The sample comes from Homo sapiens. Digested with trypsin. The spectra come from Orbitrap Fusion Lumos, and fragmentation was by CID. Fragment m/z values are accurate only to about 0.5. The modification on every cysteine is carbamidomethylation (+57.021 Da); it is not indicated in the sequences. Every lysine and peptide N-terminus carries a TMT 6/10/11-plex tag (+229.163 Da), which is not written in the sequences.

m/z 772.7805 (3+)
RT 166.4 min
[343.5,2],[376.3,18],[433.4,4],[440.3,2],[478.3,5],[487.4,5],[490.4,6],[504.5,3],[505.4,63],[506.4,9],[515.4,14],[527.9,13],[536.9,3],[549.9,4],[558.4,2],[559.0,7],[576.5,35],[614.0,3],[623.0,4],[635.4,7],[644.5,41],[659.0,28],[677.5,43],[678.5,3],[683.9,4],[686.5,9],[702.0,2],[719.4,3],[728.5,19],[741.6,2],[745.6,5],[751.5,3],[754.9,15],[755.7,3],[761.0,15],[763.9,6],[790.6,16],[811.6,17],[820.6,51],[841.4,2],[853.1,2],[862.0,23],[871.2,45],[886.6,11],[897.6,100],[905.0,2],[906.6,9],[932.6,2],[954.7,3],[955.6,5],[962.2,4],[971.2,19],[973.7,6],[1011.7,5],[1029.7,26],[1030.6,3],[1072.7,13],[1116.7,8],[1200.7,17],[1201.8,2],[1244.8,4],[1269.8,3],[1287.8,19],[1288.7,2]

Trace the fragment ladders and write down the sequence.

Precursor at m/z 772.7805 and 3+, hence neutral mass 2315.320 Da.

y-ion series, C-terminus onward, starting at 19.018 (water plus a proton):
y1 376.3: +357.3 = K(+229.16)
y2 505.4: +129.1 = E
y3 576.5: +71.1 = A
y4 677.5: +101.0 = T
y5 790.6: +113.1 = L/I
y7 932.6: +142.0 = maybe A + A
y8 1029.7: +97.1 = P
y9 1116.7: +87.0 = S
y10 1244.8: +128.1 = Q
What is left from the last y ion to MH+: 1071.5 = residues not identified by this step

b-ion series, N-terminus onward, starting at 1.007 (a proton):
b2 490.4: +489.4 = possibly E + M, or F + L/I, or L/I + M(+15.99), or P + Y, after taking off the terminal +229.16
b4 686.5: +196.1 = possibly P + V
b6 886.6: +200.1 = possibly A + E, or L/I + S, or T + V
b7 973.7: +87.1 = S
b8 1072.7: +99.0 = V
b9 1200.7: +128.0 = Q
b10 1287.8: +87.1 = S

That gives [489.4][196.1][200.1]SVQSP[142.0]LTAEK; these steps do not settle the rest. Read L as L or I.

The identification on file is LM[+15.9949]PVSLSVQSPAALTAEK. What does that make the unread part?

- [+229.1629]-LM[+15.9949]: calculated 489.282, observed 489.4
- PV: calculated 196.121, observed 196.1
- SL: calculated 200.116, observed 200.1
- AA: calculated 142.074, observed 142.0
The peptide's calculated mass is 2315.318 Da.

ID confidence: confident, 99%
Marked peaks:
376.3: y1
490.4: b2
505.4: y2
506.4: y2+i
515.4: y8²⁺
549.9: y9-H2O²⁺
558.4: y3-H2O
559.0: y9²⁺
576.5: y3
623.0: y10²⁺
635.4: b10-H2O²⁺
644.5: b10²⁺
677.5: y4
678.5: y4+i
686.5: b4
728.5: b12²⁺
754.9: b13-H2O²⁺
790.6: y5
811.6: b14-H2O²⁺
820.6: b14²⁺
862.0: b15-H2O²⁺
871.2: b15²⁺
886.6: b6
897.6: b16-H2O²⁺
906.6: b16²⁺
932.6: y7
955.6: b7-H2O
962.2: b17-H2O²⁺
971.2: b17²⁺
973.7: b7
1011.7: y8-H2O
1029.7: y8
1030.6: y8+i
1072.7: b8
1116.7: y9
1200.7: b9
1201.8: b9+i
1244.8: y10
1269.8: b10-H2O
1287.8: b10
1288.7: b10+i